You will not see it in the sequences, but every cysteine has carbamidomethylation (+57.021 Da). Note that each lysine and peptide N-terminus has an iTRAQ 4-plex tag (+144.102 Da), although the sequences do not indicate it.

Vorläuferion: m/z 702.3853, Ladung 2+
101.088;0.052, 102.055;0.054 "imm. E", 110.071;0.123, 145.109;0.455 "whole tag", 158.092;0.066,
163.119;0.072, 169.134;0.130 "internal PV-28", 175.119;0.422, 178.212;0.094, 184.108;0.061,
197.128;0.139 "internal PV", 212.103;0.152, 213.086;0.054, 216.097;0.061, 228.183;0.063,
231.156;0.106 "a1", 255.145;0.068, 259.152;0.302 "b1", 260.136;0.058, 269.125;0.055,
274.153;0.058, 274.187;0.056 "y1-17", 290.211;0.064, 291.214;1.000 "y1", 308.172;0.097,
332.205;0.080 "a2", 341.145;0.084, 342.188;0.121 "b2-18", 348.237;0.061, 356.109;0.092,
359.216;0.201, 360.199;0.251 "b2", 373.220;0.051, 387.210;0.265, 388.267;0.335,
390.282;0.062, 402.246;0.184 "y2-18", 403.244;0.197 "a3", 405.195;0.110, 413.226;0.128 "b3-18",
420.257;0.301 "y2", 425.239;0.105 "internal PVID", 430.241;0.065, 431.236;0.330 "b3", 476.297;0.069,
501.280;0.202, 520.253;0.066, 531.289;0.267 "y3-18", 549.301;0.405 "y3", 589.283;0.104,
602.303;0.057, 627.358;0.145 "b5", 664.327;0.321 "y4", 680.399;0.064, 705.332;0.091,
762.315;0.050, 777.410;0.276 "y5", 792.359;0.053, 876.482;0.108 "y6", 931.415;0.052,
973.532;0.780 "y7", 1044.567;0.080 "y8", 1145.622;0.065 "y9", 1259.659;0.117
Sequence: NTAPVIDEEK 99%
Calculated monoisotopic mass: 1402.7547 Da; Cleavages seen: 9 of 9; Precursor neutral mass: 1402.756 Da; Specificity: one end was not made by the enzyme; Order not shown by the fragments: none

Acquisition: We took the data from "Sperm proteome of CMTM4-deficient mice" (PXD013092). Sample origin: Mus musculus. Experimental condition: material: sperm; itraq mix: Cmtm4 knockout and wild type. Proteolysis: trypsin. The instrument in this experiment was Q Exactive.